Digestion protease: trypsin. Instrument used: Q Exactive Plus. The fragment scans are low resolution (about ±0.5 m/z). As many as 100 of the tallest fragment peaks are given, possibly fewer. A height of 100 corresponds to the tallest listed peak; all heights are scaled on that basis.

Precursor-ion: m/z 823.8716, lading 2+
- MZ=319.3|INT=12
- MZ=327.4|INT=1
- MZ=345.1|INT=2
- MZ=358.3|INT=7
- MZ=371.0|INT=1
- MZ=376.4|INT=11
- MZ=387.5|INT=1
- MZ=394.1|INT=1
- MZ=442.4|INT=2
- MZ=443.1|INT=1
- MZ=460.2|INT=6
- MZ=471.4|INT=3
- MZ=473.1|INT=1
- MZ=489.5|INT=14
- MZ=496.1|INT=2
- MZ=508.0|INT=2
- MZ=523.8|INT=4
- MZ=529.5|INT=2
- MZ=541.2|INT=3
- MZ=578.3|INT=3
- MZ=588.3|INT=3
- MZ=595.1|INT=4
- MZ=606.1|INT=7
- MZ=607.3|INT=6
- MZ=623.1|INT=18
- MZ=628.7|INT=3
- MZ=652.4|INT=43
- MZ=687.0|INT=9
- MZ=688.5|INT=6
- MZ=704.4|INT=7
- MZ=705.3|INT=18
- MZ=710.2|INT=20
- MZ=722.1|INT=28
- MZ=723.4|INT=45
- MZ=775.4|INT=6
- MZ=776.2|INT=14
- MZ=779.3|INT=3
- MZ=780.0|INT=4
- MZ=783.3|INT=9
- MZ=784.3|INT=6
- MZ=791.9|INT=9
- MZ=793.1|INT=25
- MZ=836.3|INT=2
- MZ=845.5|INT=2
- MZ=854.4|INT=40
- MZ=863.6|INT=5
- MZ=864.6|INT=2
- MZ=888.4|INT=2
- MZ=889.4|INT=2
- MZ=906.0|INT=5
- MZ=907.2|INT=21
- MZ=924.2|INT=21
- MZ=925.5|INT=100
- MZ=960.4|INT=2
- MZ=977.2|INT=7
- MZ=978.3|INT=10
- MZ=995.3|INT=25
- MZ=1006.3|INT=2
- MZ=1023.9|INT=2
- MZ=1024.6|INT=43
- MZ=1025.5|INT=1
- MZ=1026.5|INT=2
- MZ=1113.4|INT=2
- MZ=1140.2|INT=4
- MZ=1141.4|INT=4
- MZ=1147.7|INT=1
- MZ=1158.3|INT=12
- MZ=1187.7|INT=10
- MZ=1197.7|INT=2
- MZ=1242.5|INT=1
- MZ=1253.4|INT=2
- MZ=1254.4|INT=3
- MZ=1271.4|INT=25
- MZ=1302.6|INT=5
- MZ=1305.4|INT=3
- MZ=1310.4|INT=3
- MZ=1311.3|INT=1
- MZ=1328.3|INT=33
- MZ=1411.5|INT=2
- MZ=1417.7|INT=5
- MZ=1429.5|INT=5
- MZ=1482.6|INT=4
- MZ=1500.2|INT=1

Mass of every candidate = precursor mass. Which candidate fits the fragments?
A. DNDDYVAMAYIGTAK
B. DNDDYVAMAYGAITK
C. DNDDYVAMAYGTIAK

Answer A: DNDDYVAMAYIGTAK. b and y ion matches: 23 for A, 18 for B and 19 for C.

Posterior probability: 99%
Annotated peaks: 319.3 is y_3 | 376.4 is y_4 | 489.5 is y_5 | 652.4 is y_6 | 723.4 is y_7 | 854.4 is y_8 | 925.5 is y_9 | 1024.6 is y_10 | 1187.7 is y_11 | 1302.6 is y_12 | 1417.7 is y_13 | 460.2 is b_4 | 623.1 is b_5 | 722.1 is b_6 | 793.1 is b_7 | 924.2 is b_8 | 995.3 is b_9 | 1158.3 is b_10 | 1271.4 is b_11 | 1328.3 is b_12 | 1429.5 is b_13 | 358.3 is y_4-H2O | 836.3 is y_8-H2O | 606.1 is b_5-NH3 | 704.4 is b_6-H2O | 705.3 is b_6-NH3 | 775.4 is b_7-H2O | 776.2 is b_7-NH3 | 907.2 is b_8-NH3 | 977.2 is b_9-H2O | 978.3 is b_9-NH3 | 1141.4 is b_10-NH3 | 1253.4 is b_11-H2O | 1254.4 is b_11-NH3 | 1310.4 is b_12-H2O | 1411.5 is b_13-H2O | 1482.6 is b_14-H2O | 595.1 is a_5 | 1025.5 is y_10 iso1 | 1311.3 is b_12-H2O iso1